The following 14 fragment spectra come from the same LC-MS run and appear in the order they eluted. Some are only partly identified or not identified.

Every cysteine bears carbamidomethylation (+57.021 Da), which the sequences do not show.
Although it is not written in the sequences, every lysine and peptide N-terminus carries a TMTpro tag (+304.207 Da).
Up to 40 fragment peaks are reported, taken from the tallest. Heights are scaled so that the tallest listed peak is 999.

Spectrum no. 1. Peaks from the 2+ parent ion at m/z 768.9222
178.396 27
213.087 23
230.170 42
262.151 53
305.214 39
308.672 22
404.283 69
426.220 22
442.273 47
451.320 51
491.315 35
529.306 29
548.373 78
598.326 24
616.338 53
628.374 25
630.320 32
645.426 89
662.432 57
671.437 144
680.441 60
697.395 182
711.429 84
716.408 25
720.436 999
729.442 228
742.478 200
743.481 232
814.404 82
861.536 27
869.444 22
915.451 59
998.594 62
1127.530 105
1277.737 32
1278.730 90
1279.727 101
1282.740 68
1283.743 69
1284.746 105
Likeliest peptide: VSHS[Phospho]PPPK
Estimated confidence: 99%
Order not fixed by the main ion series: none
Ion assignments: 305.21 tag ion; 404.28 b1; 451.32 y1; 491.32 b2; 548.37 y2; 628.37 b3; 645.43 y3; 697.40 b4-H3PO4; 742.48 y4

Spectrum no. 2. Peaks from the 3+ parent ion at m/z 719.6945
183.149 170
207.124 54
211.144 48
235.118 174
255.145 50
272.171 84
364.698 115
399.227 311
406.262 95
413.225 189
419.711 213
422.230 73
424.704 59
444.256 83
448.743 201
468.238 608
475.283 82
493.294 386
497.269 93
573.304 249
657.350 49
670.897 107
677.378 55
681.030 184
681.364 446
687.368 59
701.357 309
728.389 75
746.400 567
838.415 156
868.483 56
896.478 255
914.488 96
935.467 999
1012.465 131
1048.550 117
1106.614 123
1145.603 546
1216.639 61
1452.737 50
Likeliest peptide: TSPSS[Phospho]PAPLPHQEATPR
Estimated confidence: 98%
Order not fixed by the main ion series: P3-S4, A14-T15, P16-R17
Ion assignments: 183.15 int PL-CO; 207.12 int PH-CO; 211.14 int PL; 235.12 int PH; 255.15 y2-NH3; 272.17 y2; 406.26 b1; 419.71 y7^2; 444.26 y4; 468.24 y8^2; 475.28 b2-H2O; 493.29 b2; 573.30 y5; 657.35 y12^2; 677.38 b4; 701.36 y6; 746.40 b5-H3PO4; 838.42 y7; 914.49 b7-H3PO4; 935.47 y8; 1012.47 b7; 1048.55 y9; 1145.60 y10; 1216.64 y11

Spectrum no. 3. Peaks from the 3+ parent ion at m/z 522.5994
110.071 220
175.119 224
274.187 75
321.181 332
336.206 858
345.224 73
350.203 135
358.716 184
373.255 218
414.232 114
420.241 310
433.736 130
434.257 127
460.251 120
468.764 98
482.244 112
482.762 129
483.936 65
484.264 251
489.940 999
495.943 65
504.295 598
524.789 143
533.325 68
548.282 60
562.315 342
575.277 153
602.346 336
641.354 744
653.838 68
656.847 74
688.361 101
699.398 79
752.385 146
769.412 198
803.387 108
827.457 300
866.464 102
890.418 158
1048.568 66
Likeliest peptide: DLS[Phospho]PQHMVVR
Estimated confidence: 99%
Order not fixed by the main ion series: none
Ion assignments: 110.07 imm(H); 175.12 y1; 274.19 y2; 321.18 y5^2; 373.26 y3; 420.24 b1; 433.74 y7^2; 482.76 b6-H3PO4^2; 489.94 prec-H3PO4^3; 504.30 y4; 524.79 y9-H3PO4^2; 533.33 b2; 548.28 b7-H3PO4^2; 602.35 b3-H3PO4; 641.35 y5; 699.40 b4-H3PO4; 752.39 y6-NH3; 769.41 y6; 827.46 b5-H3PO4; 866.46 y7; 1048.57 y9-H3PO4

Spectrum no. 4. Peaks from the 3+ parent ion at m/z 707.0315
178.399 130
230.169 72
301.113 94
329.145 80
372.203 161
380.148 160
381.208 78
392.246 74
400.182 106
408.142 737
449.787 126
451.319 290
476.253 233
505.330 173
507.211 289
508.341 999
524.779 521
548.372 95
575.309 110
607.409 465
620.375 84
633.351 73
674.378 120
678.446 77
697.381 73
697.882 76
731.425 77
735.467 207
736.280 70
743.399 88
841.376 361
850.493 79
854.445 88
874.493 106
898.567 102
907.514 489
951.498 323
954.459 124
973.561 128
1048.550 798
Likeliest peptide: SNS[Phospho]VSLVPPGSSHTLPR
Estimated confidence: 80%
Could also be: S[Phospho]NSVSLVPPGSSHTLPR (5%)
The site of the modification is ambiguous.
Ion assignments under the best match: 329.15 int PGSS; 392.25 b1; 476.25 y9^2; 524.78 y10^2; 575.31 b3-H3PO4; 841.38 b5-H2O; 854.45 y8; 874.49 b6-H3PO4; 951.50 y9; 954.46 b6-H2O; 973.56 b7-H3PO4; 1048.55 y10

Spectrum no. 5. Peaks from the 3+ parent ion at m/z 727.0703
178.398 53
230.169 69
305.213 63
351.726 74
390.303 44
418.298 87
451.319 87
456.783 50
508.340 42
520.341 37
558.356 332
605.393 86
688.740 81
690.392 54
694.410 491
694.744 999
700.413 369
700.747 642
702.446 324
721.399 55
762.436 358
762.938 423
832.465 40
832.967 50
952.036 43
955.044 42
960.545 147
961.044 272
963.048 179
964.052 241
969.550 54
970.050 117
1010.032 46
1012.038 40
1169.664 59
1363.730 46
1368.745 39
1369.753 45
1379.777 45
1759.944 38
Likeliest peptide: IGT[Phospho]PTRPCPLPPGK
Estimated confidence: 99%
Order not fixed by the main ion series: G2-T3, P4-R6, P7-L10
Ion assignments: 305.21 tag ion; 351.73 y4^2; 390.30 a1; 418.30 b1; 451.32 y1; 456.78 b6-H3PO4^2; 508.34 y2; 558.36 b3-H3PO4; 605.39 y3; 690.39 b10-H3PO4^2; 694.41 prec-H3PO4^3; 694.74 prec-H3PO4^3 13C; 702.45 y4; 721.40 prec-NH3^3; 762.44 y11^2; 762.94 y11^2 13C; 832.47 y13-H3PO4^2; 832.97 y13-H3PO4^2 13C; 1169.66 y8; 1379.78 b10-H3PO4

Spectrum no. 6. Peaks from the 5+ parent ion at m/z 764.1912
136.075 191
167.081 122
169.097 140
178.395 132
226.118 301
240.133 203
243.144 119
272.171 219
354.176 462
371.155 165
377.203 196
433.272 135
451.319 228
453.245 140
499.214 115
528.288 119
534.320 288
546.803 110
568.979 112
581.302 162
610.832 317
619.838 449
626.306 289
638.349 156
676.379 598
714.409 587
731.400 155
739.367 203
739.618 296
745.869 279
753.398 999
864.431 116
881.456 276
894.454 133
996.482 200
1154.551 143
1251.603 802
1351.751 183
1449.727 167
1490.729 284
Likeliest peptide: QTPT[Phospho]PPTTQLPQQVQPSLPAAPSADQPQQQPR
Estimated confidence: 85%
Order not fixed by the main ion series: P3-L10, P11-Q15, P16-L18, P19-A21, S23-A24, P27-Q28, P31-R32
Ion assignments: 169.10 int PA; 226.12 int PQ; 240.13 int PAA; 272.17 y2; 354.18 int PQQ; 371.16 int PSAD; 377.20 y6^2; 433.27 b1; 453.25 int PQQV; 499.21 int PSADQ; 528.29 y4; 534.32 b2; 581.30 int PQQVQ; 626.31 y11^2; 638.35 int PPTTQL; 714.41 b4-H3PO4; 745.87 y14^2; 753.40 y6; 864.43 y7-NH3; 881.46 y7; 894.45 y17^2; 996.48 y8; 1154.55 y10; 1251.60 y11; 1351.75 b10-H3PO4; 1449.73 b10; 1490.73 y14

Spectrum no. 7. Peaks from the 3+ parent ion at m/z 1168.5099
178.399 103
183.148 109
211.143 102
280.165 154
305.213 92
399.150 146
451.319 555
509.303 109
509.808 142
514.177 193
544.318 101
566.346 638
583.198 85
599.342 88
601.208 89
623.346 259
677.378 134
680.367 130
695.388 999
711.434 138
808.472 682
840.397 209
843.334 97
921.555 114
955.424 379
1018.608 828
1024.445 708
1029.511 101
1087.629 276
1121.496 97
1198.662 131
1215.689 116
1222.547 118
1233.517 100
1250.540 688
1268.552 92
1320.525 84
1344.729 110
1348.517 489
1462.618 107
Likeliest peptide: GFNGCDS[Phospho]PEPDGEDSLEQS[Phospho]PLLEDK
Estimated confidence: 99%
Order not fixed by the main ion series: G1-F2, S7-E9, P10-S19
Ion assignments: 183.15 int PL-CO; 211.14 int PL; 305.21 tag ion; 399.15 int EPDG; 451.32 y1; 509.30 b2; 509.81 y6^2; 514.18 int PDGED; 544.32 y7-H3PO4^2; 566.35 y2; 601.21 int PDGEDS; 623.35 b3; 677.38 y3-H2O; 680.37 b4; 695.39 y3; 808.47 y4; 840.40 b5; 921.56 y5; 955.42 b6; 1018.61 y6; 1024.45 b7-H3PO4; 1029.51 y16-H3PO4^2; 1087.63 y7-H3PO4; 1121.50 b8-H3PO4; 1215.69 y8-H3PO4; 1250.54 b9-H3PO4; 1320.53 a9; 1344.73 y9-H3PO4; 1348.52 b9; 1462.62 b11-H3PO4

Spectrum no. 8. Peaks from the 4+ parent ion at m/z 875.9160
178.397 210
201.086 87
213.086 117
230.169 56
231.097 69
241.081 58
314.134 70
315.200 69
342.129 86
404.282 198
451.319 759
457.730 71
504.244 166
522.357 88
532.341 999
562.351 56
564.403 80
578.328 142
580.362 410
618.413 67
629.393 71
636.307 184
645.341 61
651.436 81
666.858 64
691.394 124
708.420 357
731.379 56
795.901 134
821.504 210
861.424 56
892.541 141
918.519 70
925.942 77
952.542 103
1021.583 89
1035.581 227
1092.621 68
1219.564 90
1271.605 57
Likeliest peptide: VQPPPET[Phospho]PAEEEMETETEAEALQEK
Estimated confidence: 99%
Order not fixed by the main ion series: P4-E6, T7-E18
Ion assignments: 201.09 int AE; 213.09 int ET-H2O; 231.10 int ET; 404.28 b1; 451.32 y1; 532.34 b2; 562.35 y2-H2O; 580.36 y2; 629.39 b3; 691.39 y3-NH3; 708.42 y3; 821.50 y4; 892.54 y5; 952.54 b6; 1021.58 y6; 1035.58 b7-H3PO4; 1092.62 y7

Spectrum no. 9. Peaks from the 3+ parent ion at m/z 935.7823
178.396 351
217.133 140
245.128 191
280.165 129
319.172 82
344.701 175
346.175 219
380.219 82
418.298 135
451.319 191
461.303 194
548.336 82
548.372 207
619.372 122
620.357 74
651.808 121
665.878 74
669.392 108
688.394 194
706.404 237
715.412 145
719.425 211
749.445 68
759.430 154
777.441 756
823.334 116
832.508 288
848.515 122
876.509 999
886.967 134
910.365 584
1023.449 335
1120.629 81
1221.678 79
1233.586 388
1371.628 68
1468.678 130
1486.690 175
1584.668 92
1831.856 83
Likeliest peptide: GVSASAVPFTPSS[Phospho]PLLSCSQEGSR
Estimated confidence: 95%
Order not fixed by the main ion series: G1-V2, P8-F9, P11-S13, P14-L15, C18-E21, G22-R24
Ion assignments: 217.13 int PF-CO; 245.13 int PF; 319.17 y3; 346.18 int PFT; 461.30 b2; 548.34 b3; 619.37 b4; 651.81 y12-H3PO4^2; 688.39 b5-H2O; 706.40 b5; 749.45 a6; 759.43 b6-H2O; 777.44 b6; 823.33 y7; 848.52 a7; 876.51 b7; 910.37 y8; 1023.45 y9; 1120.63 b9; 1221.68 b10; 1233.59 y11; 1486.69 y14-H3PO4; 1584.67 y14; 1831.86 y17-H3PO4

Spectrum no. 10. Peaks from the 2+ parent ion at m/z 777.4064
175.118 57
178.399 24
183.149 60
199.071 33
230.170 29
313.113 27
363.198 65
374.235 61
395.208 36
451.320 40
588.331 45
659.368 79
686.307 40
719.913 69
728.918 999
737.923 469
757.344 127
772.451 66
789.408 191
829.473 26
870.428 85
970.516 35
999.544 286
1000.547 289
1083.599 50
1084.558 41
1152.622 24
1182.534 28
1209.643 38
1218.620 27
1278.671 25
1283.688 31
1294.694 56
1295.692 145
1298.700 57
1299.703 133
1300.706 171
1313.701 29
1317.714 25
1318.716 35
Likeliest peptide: S[Phospho]INGSLYIFR
Estimated confidence: 45%
Could also be: SINGS[Phospho]LYIFR (10%)
The site of the modification is ambiguous.
Ion assignments under the best match: 175.12 y1

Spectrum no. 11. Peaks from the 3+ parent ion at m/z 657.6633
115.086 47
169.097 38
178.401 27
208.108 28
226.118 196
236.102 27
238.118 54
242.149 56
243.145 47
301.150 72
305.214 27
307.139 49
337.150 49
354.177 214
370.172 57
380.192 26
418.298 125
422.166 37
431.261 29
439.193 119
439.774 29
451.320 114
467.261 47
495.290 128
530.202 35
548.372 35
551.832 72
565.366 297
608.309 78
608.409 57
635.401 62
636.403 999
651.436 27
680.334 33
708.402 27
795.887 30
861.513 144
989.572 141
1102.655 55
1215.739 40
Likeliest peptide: LFAPQQILQCS[Phospho]PAN
Estimated confidence: 99%
Order not fixed by the main ion series: P4-Q5, Q9-S11, P12-N14
Ion assignments: 169.10 int AP; 226.12 int PQ; 242.15 int QI; 301.15 y3; 305.21 tag ion; 354.18 int PQQ; 370.17 y4-H3PO4; 418.30 b1; 467.26 int PQQI; 530.20 y5-H3PO4; 565.37 b2; 608.41 a3; 636.40 b3; 708.40 int PQQILQ; 861.51 b5; 989.57 b6; 1102.66 b7; 1215.74 b8

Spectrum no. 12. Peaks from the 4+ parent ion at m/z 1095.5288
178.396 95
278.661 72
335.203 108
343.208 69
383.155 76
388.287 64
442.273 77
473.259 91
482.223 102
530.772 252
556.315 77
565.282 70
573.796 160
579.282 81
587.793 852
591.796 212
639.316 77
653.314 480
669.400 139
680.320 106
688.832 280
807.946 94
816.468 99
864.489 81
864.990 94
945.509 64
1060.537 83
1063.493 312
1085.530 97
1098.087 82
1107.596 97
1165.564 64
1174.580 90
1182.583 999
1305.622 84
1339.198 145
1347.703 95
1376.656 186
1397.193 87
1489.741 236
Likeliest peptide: HNLFEDNMALPS[Phospho]ESVS[Phospho]SLTDLKPPTGSNQASPAR
Estimated confidence: 15%
Could also be: HNLFEDNMALPS[Phospho]ESVSS[Phospho]LTDLKPPTGSNQASPAR (10%); HNLFEDNMALPS[Phospho]ES[Phospho]VSSLTDLKPPTGSNQASPAR (10%); HNLFEDNMALPSES[Phospho]VS[Phospho]SLTDLKPPTGSNQASPAR (10%)
The site of the modification is ambiguous.
Ion assignments under the best match: 278.66 b2^2; 335.20 b3^2; 343.21 y3; 442.27 b1; 473.26 b5^2; 530.77 b6^2; 556.32 b2; 579.28 b7-NH3^2; 587.79 b7^2; 591.80 y12^2; 653.31 b8^2; 669.40 b3; 680.32 b9-NH3^2; 688.83 b9^2; 807.95 y13^2; 816.47 b4; 864.49 y14^2; 864.99 y14^2 13C; 945.51 b5; 1060.54 b6; 1085.53 y11; 1165.56 y12-NH3; 1174.58 b7; 1182.58 y12; 1305.62 b8; 1376.66 b9; 1489.74 b10

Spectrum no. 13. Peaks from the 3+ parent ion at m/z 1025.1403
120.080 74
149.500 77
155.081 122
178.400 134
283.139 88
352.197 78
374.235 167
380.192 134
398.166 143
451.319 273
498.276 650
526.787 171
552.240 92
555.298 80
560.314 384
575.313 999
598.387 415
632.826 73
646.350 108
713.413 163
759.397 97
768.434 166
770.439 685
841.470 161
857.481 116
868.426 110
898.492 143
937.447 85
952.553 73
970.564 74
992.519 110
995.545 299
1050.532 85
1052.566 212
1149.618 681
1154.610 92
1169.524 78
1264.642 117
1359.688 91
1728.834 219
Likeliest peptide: S[Phospho]WPLSIS[Phospho]DSDSGLDPGPGAGDFK
Estimated confidence: 45%
Could also be: S[Phospho]WPLSISDS[Phospho]DSGLDPGPGAGDFK (30%); S[Phospho]WPLSISDSDS[Phospho]GLDPGPGAGDFK (20%)
The site of the modification is ambiguous.
Ion assignments under the best match: 120.08 imm(F); 155.08 int PG; 283.14 int GPGA; 380.19 int PGPGA; 398.17 int PGAGD; 451.32 y1; 498.28 y7^2; 526.79 y8^2; 560.31 b2-H3PO4; 575.31 y9^2; 598.39 y2; 632.83 y10^2; 713.41 y3; 770.44 y4; 841.47 y5; 857.48 b5-H3PO4; 868.43 b4; 898.49 y6; 937.45 b5-H2O; 970.56 b6-H3PO4; 995.55 y7; 1050.53 b6-H2O; 1052.57 y8; 1149.62 y9; 1264.64 y10

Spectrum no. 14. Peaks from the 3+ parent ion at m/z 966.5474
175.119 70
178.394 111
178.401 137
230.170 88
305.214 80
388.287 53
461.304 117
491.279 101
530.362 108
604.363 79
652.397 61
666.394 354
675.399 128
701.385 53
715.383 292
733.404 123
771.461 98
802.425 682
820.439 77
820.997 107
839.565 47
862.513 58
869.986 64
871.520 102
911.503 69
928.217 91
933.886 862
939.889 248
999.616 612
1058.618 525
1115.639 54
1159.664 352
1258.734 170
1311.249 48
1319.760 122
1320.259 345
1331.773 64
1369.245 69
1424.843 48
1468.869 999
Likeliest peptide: GELES[Phospho]PKPLVTPGSTLTLLTR
Estimated confidence: 90%
Order not fixed by the main ion series: G1-E2, P6-K7, P8-L9, P12-T20
Ion assignments: 175.12 y1; 305.21 tag ion; 491.28 b2; 530.36 int PK; 604.36 b3; 666.39 b7-H3PO4^2; 715.38 b7^2; 733.40 b4; 771.46 b9-H3PO4^2; 802.43 b5-H3PO4; 821.00 b10-H3PO4^2; 839.57 int PKPLV; 869.99 b10^2; 871.52 b11-H3PO4^2; 911.50 b11-H2O^2; 933.89 prec-H3PO4^3; 999.62 y16^2; 1058.62 y10; 1159.66 y11; 1258.73 y12; 1331.77 b7-H3PO4; 1468.87 y14

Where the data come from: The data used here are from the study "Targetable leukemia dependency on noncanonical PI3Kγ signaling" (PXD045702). Species: Homo sapiens. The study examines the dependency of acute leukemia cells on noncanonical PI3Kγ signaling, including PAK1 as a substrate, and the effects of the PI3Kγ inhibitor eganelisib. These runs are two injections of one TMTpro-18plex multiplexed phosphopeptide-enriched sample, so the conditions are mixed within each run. Conditions of this sample: extract: phosphopeptide enrichment (Fe-NTA). Proteins were subjected to digestion with trypsin. The mass spectrometer used was Orbitrap Fusion Lumos, with HCD as the fragmentation method.